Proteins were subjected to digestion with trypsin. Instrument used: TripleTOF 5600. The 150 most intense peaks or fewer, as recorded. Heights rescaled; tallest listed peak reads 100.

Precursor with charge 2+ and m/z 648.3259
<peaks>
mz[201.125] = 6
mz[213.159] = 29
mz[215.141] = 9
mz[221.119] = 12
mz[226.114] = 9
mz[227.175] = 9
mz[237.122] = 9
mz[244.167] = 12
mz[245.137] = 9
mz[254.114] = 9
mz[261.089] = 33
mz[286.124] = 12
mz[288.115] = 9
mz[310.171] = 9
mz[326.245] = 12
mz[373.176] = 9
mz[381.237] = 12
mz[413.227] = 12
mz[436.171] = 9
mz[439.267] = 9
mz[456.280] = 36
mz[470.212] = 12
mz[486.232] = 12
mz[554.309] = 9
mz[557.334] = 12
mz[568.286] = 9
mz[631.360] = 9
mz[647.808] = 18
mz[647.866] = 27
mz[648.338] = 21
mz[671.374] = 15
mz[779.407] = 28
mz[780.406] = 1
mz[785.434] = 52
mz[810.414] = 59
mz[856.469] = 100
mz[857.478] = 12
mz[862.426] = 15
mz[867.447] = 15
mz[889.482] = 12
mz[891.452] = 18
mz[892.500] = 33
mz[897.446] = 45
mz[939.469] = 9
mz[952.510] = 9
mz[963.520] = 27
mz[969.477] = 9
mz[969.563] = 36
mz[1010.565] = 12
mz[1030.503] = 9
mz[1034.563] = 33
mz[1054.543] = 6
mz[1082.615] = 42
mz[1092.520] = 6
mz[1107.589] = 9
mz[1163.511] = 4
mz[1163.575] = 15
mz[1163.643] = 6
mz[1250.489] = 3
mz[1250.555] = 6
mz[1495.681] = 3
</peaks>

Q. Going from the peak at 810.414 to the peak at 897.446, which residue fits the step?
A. Difference 87.032, in line with serine (S) (residue mass 87.032).

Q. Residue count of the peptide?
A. A total of 11 residues.

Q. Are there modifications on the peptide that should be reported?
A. None to report.

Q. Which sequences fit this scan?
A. MGPLSPQQFYK (confidence 99%)

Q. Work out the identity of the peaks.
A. 286.12 (b3); 310.17 (y2); 486.23 (b5); 568.29 (y4-NH3); 810.41 (y6); 897.45 (y7); 1107.59 (y9)

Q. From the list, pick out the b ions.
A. b3 and b5.

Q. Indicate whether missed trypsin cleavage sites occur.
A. None.

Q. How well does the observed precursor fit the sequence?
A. The theoretical value, m/z 648.3263, yields a relative error of -0.6 ppm.